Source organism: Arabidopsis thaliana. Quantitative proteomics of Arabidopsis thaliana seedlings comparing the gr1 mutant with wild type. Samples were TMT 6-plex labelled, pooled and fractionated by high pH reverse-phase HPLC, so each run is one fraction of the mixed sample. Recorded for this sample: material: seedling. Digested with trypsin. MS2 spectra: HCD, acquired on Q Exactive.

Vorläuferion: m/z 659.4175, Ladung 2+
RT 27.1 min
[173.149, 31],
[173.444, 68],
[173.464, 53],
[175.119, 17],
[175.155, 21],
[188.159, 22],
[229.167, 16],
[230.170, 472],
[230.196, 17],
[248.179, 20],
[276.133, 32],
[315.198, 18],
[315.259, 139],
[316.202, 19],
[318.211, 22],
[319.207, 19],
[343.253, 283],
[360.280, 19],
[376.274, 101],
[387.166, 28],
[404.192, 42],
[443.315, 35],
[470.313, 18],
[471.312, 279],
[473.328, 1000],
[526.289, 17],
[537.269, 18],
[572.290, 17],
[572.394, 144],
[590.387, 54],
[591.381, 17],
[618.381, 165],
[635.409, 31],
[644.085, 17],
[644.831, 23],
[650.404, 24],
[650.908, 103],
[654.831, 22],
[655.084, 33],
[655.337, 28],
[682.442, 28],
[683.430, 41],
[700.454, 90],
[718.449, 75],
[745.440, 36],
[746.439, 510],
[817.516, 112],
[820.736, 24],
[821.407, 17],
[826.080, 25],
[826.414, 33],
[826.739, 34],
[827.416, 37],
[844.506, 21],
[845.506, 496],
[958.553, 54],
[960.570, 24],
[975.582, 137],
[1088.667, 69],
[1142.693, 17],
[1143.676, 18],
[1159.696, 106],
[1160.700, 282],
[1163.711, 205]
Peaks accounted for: 376.274 (y1 +K[TMT6plex]), 473.328 (y2 +P), 572.394 (y3 +V), 700.454 (y4 +Q), 975.582 (y6 +QF), 343.253 (b1 +[TMT6plex]-L), 471.312 (b2 +Q), 618.381 (b3 +F), 746.439 (b4 +Q), 845.506 (b5 +V), 682.442 (y4-H2O), 683.430 (y4-NH3), 958.553 (y6-NH3), 315.259 (a1), 443.315 (a2), 590.387 (a3), 817.516 (a5), 650.908 (parent-NH3^2), 276.133 (internal QF), 404.192 (internal QFQ), 230.170 (intact tag)
Peptide: [TMT6plex]-LQFQVPK[TMT6plex]
ID confidence: 0.99
Lower-ranked matches: none found
PTMs: a TMT 6/10/11-plex tag on the N-terminus and a TMT 6/10/11-plex tag on K7
Elemental formula: C57[13C]8H106N12[15N]2O14
Theoretical neutral mass: 1316.8222 Da
Intensity explained: 72%
Cleavages seen: 6 of 6
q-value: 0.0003
Neutral mass: 1316.820 Da